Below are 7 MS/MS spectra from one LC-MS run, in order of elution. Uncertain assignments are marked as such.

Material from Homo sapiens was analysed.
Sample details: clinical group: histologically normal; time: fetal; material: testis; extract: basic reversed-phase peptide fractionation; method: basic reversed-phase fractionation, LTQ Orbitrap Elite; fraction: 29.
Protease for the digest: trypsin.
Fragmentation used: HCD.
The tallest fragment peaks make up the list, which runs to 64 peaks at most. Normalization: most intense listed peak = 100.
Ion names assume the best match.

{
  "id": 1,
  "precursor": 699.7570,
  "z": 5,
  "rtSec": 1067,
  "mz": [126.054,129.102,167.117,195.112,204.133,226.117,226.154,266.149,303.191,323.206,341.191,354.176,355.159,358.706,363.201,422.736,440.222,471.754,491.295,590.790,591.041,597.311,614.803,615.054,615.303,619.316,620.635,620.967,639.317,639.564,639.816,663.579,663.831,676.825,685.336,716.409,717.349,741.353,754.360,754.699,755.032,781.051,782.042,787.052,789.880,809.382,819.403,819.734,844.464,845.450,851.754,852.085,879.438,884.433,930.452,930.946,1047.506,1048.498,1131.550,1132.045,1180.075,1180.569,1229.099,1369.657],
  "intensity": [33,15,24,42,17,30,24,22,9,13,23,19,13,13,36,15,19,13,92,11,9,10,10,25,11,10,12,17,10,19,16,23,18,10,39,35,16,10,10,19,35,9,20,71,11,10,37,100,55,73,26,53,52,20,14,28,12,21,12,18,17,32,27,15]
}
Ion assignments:
| m/z | ion |
|---|---|
| 129.10 | y1-H2O |
| 167.12 | internal PP-CO |
| 195.11 | internal PP |
| 204.13 | y2 |
| 226.12 | internal PQ |
| 226.15 | b2 |
| 266.15 | internal PPA |
| 323.21 | b3 |
| 341.19 | y3 |
| 354.18 | internal PQQ |
| 358.71 | b7++ |
| 363.20 | internal PPPA |
| 422.74 | b8++ |
| 440.22 | y8++ |
| 491.30 | b5 |
| 597.31 | internal PPPAPH |
| 619.32 | internal PPAPQQ |
| 620.64 | y16+++ |
| 620.97 | y16+++ iso1 |
| 676.83 | y12-NH3++ |
| 685.34 | y12++ |
| 716.41 | b7 |
| 754.70 | y20+++ |
| 755.03 | y20+++ iso1 |
| 787.05 | y21+++ |
| 809.38 | y14-NH3++ |
| 819.40 | y22+++ |
| 819.73 | y22+++ iso1 |
| 844.46 | b8 |
| 851.75 | y23+++ |
| 852.09 | y23+++ iso1 |
| 879.44 | y8 |
| 930.45 | y16++ |
| 930.95 | y16++ iso1 |
| 1047.51 | y18++ |
| 1131.55 | y20++ |
| 1132.05 | y20++ iso1 |
| 1180.08 | y21++ |
| 1180.57 | y21++ iso1 |
| 1369.66 | y12 |
Leading candidate: KPPPAPQQPPPPPAPHPQQHPQQHPQNQAHGK isolated at M+1 (confidence 45%) / KPPPAPQQPPPPPAPHPQQ[Deamidated]HPQQHPQNQAHGK (confidence 15%) / KPPPAPQQPPPPPAPHPQ[Deamidated]QHPQQHPQNQAHGK (confidence 15%) / KPPPAPQQ[Deamidated]PPPPPAPHPQQHPQQHPQNQAHGK (confidence 10%)

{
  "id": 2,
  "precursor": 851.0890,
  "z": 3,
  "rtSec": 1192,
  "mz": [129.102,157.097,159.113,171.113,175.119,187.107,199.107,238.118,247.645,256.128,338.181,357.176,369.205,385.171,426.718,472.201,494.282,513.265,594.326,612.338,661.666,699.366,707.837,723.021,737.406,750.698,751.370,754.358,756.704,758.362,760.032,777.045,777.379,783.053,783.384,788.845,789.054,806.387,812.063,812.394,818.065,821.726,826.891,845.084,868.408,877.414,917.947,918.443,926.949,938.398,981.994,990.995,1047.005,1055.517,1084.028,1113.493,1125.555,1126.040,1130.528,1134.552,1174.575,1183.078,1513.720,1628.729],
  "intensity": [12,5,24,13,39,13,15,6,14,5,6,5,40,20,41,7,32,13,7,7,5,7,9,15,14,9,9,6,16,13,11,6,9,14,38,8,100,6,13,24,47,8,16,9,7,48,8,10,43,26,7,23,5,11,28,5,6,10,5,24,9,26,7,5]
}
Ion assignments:
| m/z | ion |
|---|---|
| 159.11 | a2 |
| 171.11 | internal PT-CO |
| 175.12 | y1 |
| 187.11 | b2 |
| 199.11 | internal PT |
| 238.12 | internal PTG-H2O |
| 247.65 | y3++ |
| 256.13 | internal PTG |
| 338.18 | internal VTH |
| 369.21 | y5++ |
| 385.17 | internal PTGE |
| 426.72 | y6++ |
| 494.28 | y3 |
| 513.27 | internal PTGEK |
| 612.34 | internal PTGEKV |
| 699.37 | b7 |
| 707.84 | y11++ |
| 737.41 | y5 |
| 756.70 | y19+++ |
| 758.36 | y12++ |
| 789.05 | y20+++ |
| 818.07 | y21+++ |
| 826.89 | y13++ |
| 845.08 | prec-H2O+++ |
| 868.41 | y14-H2O++ |
| 877.41 | y14++ |
| 917.95 | y15-H2O++ |
| 918.44 | y15-NH3++ |
| 926.95 | y15++ |
| 981.99 | y16-H2O++ |
| 991.00 | y16++ |
| 1047.01 | y17-NH3++ |
| 1055.52 | y17++ |
| 1084.03 | y18++ |
| 1113.49 | y8-NH3 |
| 1125.56 | y19-H2O++ |
| 1126.04 | y19-NH3++ |
| 1130.53 | y8 |
| 1134.55 | y19++ |
| 1174.58 | y20-NH3++ |
| 1183.08 | y20++ |
Leading candidate: VSPTGEKVTHTGQVYDDKDYRR (confidence 99%)

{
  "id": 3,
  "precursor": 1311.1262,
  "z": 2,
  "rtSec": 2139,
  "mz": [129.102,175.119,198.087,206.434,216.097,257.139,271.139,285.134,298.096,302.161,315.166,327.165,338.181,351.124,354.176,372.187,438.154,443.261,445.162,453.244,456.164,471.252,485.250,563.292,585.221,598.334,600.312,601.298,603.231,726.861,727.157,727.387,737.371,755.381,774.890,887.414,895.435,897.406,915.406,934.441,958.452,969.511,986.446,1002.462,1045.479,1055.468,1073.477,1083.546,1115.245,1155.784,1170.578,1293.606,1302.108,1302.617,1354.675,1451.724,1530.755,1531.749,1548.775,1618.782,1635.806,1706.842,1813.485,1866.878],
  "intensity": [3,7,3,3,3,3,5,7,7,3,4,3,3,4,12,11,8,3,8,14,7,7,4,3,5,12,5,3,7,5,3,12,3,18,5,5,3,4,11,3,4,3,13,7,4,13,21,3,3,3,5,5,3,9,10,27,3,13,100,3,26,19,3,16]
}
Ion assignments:
| m/z | ion |
|---|---|
| 129.10 | a2 |
| 175.12 | y1 |
| 198.09 | internal NT-H2O |
| 216.10 | internal NT |
| 257.14 | internal FH-CO |
| 271.14 | b3 |
| 285.13 | internal FH |
| 298.10 | internal HC[Carbamidomethyl] |
| 315.17 | internal VNT |
| 338.18 | y2 |
| 354.18 | b4-H2O |
| 372.19 | b4 |
| 443.26 | a5 |
| 445.16 | internal FHC[Carbamidomethyl] |
| 453.24 | b5-H2O |
| 456.16 | internal HC[Carbamidomethyl]AS |
| 471.25 | b5 |
| 485.25 | y3 |
| 598.33 | y4 |
| 600.31 | b6-H2O |
| 601.30 | b6-NH3 |
| 727.39 | a7 |
| 737.37 | b7-H2O |
| 755.38 | b7 |
| 774.89 | y13++ |
| 887.41 | a8 |
| 897.41 | b8-H2O |
| 915.41 | b8 |
| 958.45 | a9 |
| 969.51 | y7 |
| 986.45 | b9 |
| 1002.46 | y17++ |
| 1045.48 | a10 |
| 1055.47 | b10-H2O |
| 1073.48 | b10 |
| 1083.55 | y8 |
| 1170.58 | y9 |
| 1302.11 | prec-H2O++ |
| 1302.62 | prec-NH3++ |
| 1354.68 | y11 |
| 1451.72 | y12 |
| 1530.76 | y13-H2O |
| 1531.75 | y13-NH3 |
| 1548.78 | y13 |
| 1618.78 | y14-NH3 |
| 1635.81 | y14 |
| 1706.84 | y15 |
| 1866.88 | y16 |
Leading candidate: GVNTVFHC[Carbamidomethyl]ASPPPSSNNKELFYR (confidence 99%)

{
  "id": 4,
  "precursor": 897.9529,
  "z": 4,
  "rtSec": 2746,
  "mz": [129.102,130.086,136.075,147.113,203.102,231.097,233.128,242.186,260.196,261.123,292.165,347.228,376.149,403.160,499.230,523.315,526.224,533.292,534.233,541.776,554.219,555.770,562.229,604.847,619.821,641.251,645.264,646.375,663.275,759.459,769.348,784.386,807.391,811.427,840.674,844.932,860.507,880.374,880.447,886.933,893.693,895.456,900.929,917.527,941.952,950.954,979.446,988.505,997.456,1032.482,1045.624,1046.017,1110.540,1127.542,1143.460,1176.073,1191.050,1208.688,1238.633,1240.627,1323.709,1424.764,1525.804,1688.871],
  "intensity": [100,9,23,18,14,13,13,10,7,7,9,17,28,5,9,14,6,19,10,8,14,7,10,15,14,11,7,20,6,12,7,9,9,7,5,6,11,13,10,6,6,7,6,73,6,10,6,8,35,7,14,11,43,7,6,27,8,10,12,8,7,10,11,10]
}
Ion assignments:
| m/z | ion |
|---|---|
| 129.10 | y1-H2O |
| 130.09 | y1-NH3 |
| 136.08 | Imm-Y |
| 147.11 | y1 |
| 203.10 | a2 |
| 231.10 | b2 |
| 233.13 | internal PY-CO |
| 242.19 | y2-H2O |
| 260.20 | y2 |
| 261.12 | internal PY |
| 292.17 | internal YK |
| 347.23 | y3 |
| 376.15 | internal PYD |
| 403.16 | internal DWT |
| 499.23 | b9++ |
| 523.32 | y10++ |
| 526.22 | a5 |
| 533.29 | y5 |
| 554.22 | b5 |
| 555.77 | b10++ |
| 562.23 | internal PYDW |
| 604.85 | y11++ |
| 619.82 | b11++ |
| 641.25 | b6 |
| 646.38 | y6 |
| 663.28 | internal PYDWT |
| 759.46 | y7 |
| 769.35 | b7 |
| 784.39 | y20+++ |
| 807.39 | b14++ |
| 844.93 | y15++ |
| 860.51 | y8 |
| 880.37 | b8-H2O |
| 893.69 | prec-NH3++++ |
| 895.46 | y16++ |
| 917.53 | y9 |
| 941.95 | b16-H2O++ |
| 950.95 | b16++ |
| 979.45 | b9-H2O |
| 988.51 | y17++ |
| 997.46 | b9 |
| 1032.48 | b17++ |
| 1045.62 | y10 |
| 1046.02 | y18++ |
| 1110.54 | b10 |
| 1127.54 | y19++ |
| 1176.07 | y20++ |
| 1191.05 | b20++ |
| 1208.69 | y11 |
| 1238.63 | b11 |
| 1323.71 | y12 |
| 1424.76 | y13 |
| 1525.80 | y14 |
| 1688.87 | y15 |
Leading candidate: TEGEHSKEVIKPYDWTYTTDYKGTLLGESLK (confidence 99%)

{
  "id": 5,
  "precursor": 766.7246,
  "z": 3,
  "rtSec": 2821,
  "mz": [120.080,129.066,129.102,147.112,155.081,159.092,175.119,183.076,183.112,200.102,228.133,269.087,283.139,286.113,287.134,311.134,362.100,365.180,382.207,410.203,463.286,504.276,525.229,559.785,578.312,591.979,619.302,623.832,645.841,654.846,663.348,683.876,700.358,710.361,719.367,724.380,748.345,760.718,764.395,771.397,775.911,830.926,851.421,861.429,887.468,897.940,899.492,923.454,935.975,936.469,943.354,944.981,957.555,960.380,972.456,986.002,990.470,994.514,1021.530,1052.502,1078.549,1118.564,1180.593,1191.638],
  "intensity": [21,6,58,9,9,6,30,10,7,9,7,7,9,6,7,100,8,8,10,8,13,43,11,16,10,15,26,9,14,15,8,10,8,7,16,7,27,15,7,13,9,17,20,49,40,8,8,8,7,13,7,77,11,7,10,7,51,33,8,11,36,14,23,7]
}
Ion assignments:
| m/z | ion |
|---|---|
| 155.08 | a2 |
| 175.12 | y1 |
| 183.08 | b2 |
| 200.10 | internal AQ |
| 228.13 | internal QV |
| 283.14 | a3 |
| 287.13 | y2-NH3 |
| 311.13 | b3 |
| 382.21 | a4 |
| 410.20 | b4 |
| 504.28 | y4 |
| 525.23 | b5 |
| 559.79 | y9++ |
| 619.30 | y5 |
| 623.83 | y10++ |
| 645.84 | b11-H2O++ |
| 654.85 | b11++ |
| 663.35 | y16+++ |
| 710.36 | b12-H2O++ |
| 719.37 | b12++ |
| 748.35 | y6 |
| 760.72 | prec-H2O+++ |
| 775.91 | b13++ |
| 830.93 | y13++ |
| 861.43 | y7 |
| 887.47 | y14++ |
| 897.94 | b15++ |
| 923.45 | b8 |
| 935.98 | y15-H2O++ |
| 936.47 | y15-NH3++ |
| 944.98 | y15++ |
| 972.46 | y8-H2O |
| 986.00 | y16-NH3++ |
| 990.47 | y8 |
| 994.51 | y16++ |
| 1052.50 | b9 |
| 1118.56 | y9 |
| 1180.59 | b10 |
Leading candidate: [Gln->pyro-Glu]-QAQVDLEREKKELEDSLER (confidence 99%)

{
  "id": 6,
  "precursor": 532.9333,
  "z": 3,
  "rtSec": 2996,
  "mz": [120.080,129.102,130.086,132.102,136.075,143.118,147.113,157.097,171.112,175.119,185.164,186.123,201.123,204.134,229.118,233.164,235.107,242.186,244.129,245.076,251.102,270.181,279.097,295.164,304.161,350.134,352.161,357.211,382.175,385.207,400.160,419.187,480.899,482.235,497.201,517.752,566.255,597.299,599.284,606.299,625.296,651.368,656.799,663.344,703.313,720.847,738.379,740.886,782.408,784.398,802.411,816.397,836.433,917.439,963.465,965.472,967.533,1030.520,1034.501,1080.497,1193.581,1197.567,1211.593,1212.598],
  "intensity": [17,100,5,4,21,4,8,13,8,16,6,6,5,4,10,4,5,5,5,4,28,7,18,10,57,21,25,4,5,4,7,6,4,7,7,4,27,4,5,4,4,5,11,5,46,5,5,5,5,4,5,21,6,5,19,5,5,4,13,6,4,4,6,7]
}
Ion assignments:
| m/z | ion |
|---|---|
| 120.08 | Imm-F |
| 129.10 | a1 |
| 136.08 | Imm-Y |
| 157.10 | b1 |
| 175.12 | y1 |
| 235.11 | internal YA |
| 244.13 | internal KD |
| 245.08 | internal DE |
| 251.10 | internal DY-CO |
| 279.10 | internal DY |
| 304.16 | y2 |
| 350.13 | internal DYA |
| 352.16 | y5++ |
| 382.18 | internal YAF |
| 400.16 | internal HFD |
| 419.19 | y3 |
| 480.90 | y11+++ |
| 482.24 | y7++ |
| 497.20 | internal DYAF |
| 517.75 | y8++ |
| 566.26 | y4 |
| 599.28 | y9++ |
| 656.80 | y10++ |
| 703.31 | y5 |
| 720.85 | y11++ |
| 816.40 | y6 |
| 963.47 | y7 |
| 1034.50 | y8 |
| 1197.57 | y9 |
Leading candidate: [Carbamyl]-LKDYAFIHFDER (confidence 99%)

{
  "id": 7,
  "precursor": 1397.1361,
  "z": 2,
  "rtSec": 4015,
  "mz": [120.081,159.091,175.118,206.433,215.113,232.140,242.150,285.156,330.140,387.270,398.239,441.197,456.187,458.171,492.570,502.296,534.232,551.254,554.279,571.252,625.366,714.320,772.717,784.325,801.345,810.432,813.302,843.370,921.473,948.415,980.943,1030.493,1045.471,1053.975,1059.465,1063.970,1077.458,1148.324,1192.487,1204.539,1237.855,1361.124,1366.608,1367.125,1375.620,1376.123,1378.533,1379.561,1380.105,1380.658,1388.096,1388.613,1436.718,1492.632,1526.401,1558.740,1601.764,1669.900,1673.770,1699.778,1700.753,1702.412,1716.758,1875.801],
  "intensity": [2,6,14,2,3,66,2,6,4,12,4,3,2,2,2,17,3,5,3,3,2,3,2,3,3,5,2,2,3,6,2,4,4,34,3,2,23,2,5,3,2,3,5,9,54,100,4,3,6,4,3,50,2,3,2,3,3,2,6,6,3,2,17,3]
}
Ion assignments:
| m/z | ion |
|---|---|
| 120.08 | Imm-F |
| 159.09 | Imm-W |
| 175.12 | y1 |
| 215.11 | y2-NH3 |
| 232.14 | y2 |
| 242.15 | internal QL |
| 330.14 | y3-NH3 |
| 534.23 | y5-NH3 |
| 551.25 | y5 |
| 714.32 | y6 |
| 784.33 | y7-NH3 |
| 801.35 | y7 |
| 948.42 | y8 |
| 1045.47 | y18-NH3++ |
| 1053.98 | y18++ |
| 1077.46 | y9 |
| 1192.49 | y10 |
| 1204.54 | y21++ |
| 1388.61 | prec-NH3++ |
| 1601.76 | b14 |
| 1699.78 | b15-NH3 |
| 1716.76 | y15 |
Leading candidate: [Carbamyl]-VGWSVDFSRPQLGEDEFSYGFDGR (confidence 99%)